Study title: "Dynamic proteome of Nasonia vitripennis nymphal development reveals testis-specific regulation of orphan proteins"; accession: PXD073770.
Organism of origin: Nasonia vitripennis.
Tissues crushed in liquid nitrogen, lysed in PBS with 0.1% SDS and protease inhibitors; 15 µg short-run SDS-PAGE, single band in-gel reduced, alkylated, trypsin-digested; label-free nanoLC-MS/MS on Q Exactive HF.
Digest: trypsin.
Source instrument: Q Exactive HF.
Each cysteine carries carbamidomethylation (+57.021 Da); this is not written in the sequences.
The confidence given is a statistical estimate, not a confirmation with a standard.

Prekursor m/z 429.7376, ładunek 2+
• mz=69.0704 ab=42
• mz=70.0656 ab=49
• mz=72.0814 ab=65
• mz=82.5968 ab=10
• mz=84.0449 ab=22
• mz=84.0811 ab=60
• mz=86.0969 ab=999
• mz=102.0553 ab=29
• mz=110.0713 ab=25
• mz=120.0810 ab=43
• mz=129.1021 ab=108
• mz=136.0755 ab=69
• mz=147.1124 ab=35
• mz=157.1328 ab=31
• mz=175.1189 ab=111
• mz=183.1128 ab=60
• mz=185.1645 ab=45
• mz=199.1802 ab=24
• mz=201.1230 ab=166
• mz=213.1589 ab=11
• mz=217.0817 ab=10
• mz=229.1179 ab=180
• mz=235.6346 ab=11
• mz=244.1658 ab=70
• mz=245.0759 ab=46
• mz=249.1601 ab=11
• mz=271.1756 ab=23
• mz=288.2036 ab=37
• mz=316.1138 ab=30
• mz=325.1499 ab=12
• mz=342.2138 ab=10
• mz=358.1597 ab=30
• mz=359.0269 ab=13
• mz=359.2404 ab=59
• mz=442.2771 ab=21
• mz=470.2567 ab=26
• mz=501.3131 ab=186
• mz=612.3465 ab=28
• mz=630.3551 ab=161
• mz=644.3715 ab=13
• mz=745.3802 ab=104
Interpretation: IDEAAALR - near certain
Modifications: none
Error: -0.0 ppm
Share of listed intensity explained: 72%
Bonds covered: 6 of 7
Precursor neutral mass: 857.461 Da
Order taken from the database: none
Annotated peaks: imm E-H2O at 84.0449, imm L/I at 86.0969, imm E at 102.0553, y1 at 175.1189, a2 at 201.1230, int DE-CO at 217.0817, b2 at 229.1179, int DE at 245.0759, y2-NH3 at 271.1756, y2 at 288.2036, int DEA at 316.1138, y3-NH3 at 342.2138, b3 at 358.1597, y3 at 359.2404, y5 at 501.3131, y6-H2O at 612.3465, y6 at 630.3551, y7 at 745.3802